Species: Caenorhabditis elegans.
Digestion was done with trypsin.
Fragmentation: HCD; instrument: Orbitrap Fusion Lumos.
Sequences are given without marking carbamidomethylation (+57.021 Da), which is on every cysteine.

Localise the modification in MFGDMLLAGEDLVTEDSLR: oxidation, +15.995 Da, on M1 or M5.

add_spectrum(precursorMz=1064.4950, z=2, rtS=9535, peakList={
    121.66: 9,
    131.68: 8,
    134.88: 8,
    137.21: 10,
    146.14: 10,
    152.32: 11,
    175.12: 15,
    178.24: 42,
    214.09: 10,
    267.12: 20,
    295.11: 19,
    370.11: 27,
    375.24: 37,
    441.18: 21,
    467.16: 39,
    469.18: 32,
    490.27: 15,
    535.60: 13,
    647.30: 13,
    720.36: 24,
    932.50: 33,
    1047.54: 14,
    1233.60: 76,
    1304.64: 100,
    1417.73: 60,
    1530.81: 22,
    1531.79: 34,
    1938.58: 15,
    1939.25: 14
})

The site of modification is M1; the peptide is M(ox)FGDMLLAGEDLVTEDSLR. Putting the modification on M1 matches b2 at 295.11 and b4 at 467.16; putting it on M5 does not.

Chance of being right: 90%
Peaks accounted for: 175.12 [y1]; 267.12 [a2]; 295.11 [b2]; 375.24 [y3]; 467.16 [b4]; 490.27 [y4]; 720.36 [y6]; 932.50 [y8]; 1047.54 [y9]; 1233.60 [y11]; 1304.64 [y12]; 1417.73 [y13]; 1530.81 [y14]